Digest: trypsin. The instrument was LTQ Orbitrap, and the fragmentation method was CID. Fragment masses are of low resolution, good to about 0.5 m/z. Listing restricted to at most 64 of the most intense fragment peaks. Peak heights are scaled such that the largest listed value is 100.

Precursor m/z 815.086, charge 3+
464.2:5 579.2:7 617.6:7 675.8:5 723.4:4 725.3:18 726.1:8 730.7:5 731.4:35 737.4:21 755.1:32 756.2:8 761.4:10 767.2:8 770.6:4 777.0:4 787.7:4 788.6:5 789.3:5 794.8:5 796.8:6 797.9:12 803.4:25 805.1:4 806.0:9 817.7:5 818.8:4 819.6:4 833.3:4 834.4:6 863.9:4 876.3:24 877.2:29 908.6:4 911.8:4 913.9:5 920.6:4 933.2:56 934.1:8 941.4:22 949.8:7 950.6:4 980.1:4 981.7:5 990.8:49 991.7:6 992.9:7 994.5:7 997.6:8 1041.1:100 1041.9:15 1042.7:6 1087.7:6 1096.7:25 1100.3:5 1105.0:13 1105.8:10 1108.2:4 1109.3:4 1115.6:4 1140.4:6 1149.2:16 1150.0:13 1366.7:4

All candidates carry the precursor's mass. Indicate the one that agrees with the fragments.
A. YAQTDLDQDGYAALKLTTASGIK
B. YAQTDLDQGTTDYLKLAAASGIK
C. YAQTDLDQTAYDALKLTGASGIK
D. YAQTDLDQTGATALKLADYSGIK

Best fit: B
b and y ions with a match: 12 for A, 18 for B, 11 for C and 14 for D.

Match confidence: secure
Peak labels: y15++ at 755.1; y17++ at 876.3; y18++ at 933.2; y19++ at 990.8; y20++ at 1041.1; y21++ at 1105.0; b4 at 464.2; b5 at 579.2; b22++ at 1149.2; b7-H2O at 789.3